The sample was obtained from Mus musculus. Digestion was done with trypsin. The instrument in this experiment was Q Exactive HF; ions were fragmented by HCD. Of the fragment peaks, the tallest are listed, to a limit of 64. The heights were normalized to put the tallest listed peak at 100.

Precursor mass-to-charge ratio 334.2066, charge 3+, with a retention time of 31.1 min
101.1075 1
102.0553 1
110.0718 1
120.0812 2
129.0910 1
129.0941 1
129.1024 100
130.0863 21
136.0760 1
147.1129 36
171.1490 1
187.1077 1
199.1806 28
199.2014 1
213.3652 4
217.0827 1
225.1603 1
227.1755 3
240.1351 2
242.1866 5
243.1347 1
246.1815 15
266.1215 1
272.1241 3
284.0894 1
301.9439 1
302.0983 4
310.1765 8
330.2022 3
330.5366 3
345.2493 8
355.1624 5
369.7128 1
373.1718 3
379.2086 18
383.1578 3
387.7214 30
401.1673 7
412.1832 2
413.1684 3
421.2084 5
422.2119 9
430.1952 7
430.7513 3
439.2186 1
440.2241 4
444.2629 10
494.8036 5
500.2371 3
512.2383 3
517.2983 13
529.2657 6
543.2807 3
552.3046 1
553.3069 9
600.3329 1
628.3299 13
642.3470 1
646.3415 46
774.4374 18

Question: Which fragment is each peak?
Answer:
mz,ion
147.11,y1 +K
246.18,y2 +V
345.25,y3 +V
517.30,y5 +GD
646.34,y6 +E
774.44,y7 +K
387.72,y7 2+
444.26,y8 2+ +I
227.18,b2 +LI
129.10,y1-H2O
130.09,y1-NH3
628.33,y6-H2O
379.21,y7-NH3 2+
199.18,a2
242.19,int IK
272.12,int GDV
284.09,int EGD-H2O
302.10,int EGD
401.17,int EGDV
430.20,int KEGD
101.11,K immonium
102.06,E immonium

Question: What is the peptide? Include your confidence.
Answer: LIKEGDVVK [99%]

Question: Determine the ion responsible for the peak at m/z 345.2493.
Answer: The annotation at m/z 345.2493 is y3, which stands for the last 3 residues (VVK), charge 1+.

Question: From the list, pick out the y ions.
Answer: y1, y2, y3, y5, y6, y7 and y8.

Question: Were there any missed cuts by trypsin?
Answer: 1 skipped, after K3.